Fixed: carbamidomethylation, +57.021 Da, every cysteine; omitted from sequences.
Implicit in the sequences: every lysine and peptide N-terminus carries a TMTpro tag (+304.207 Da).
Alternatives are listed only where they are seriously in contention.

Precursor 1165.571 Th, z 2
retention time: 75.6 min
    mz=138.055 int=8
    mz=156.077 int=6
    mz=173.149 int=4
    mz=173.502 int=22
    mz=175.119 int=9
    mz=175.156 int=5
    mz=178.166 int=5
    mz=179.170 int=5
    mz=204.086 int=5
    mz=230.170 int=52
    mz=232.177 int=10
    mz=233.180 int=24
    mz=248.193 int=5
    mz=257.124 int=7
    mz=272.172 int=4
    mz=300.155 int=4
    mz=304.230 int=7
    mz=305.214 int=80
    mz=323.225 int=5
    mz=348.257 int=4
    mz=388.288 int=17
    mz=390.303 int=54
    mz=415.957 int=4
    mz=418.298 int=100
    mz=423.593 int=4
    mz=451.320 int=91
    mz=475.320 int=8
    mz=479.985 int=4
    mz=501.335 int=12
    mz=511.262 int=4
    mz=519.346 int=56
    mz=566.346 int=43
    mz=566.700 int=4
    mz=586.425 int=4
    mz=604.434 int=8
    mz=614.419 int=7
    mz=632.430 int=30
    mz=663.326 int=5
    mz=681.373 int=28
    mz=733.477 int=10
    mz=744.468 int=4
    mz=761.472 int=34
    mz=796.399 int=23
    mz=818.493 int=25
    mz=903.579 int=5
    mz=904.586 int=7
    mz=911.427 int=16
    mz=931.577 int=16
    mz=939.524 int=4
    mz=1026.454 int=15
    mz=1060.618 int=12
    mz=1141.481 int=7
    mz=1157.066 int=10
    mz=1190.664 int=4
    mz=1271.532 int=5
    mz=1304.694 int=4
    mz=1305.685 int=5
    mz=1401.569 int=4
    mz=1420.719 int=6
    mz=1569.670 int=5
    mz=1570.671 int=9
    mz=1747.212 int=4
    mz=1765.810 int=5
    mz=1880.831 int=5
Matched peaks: 451.320 y1 +K, 566.346 y2 +D, 681.373 y3 +D, 796.399 y4 +D, 911.427 y5 +D, 1026.454 y6 +D, 1141.481 y7 +D, 1569.670 y11, 418.298 b1 +L, 519.346 b2 +T, 632.430 b3 +L, 761.472 b4 +E, 818.493 b5 +G, 931.577 b6 +L, 1060.618 b7 +E, 1304.694 b9 +ED, 501.335 b2-18, 614.419 b3-18, 390.303 a1, 604.434 a3, 733.477 a4, 903.579 a6, 1157.066 prec-17^2, 300.155 int LEG, 305.214 intact tag
Likeliest peptide: LTLEGLEEDDDDDDK, probability 0.99
Modified residues: only the fixed ones

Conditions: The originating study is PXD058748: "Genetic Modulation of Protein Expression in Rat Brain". Biological source: Rattus norvegicus. Conditions of this sample: material: whole brain. Proteins were subjected to digestion with trypsin. Data were collected with HCD fragmentation on Orbitrap Fusion.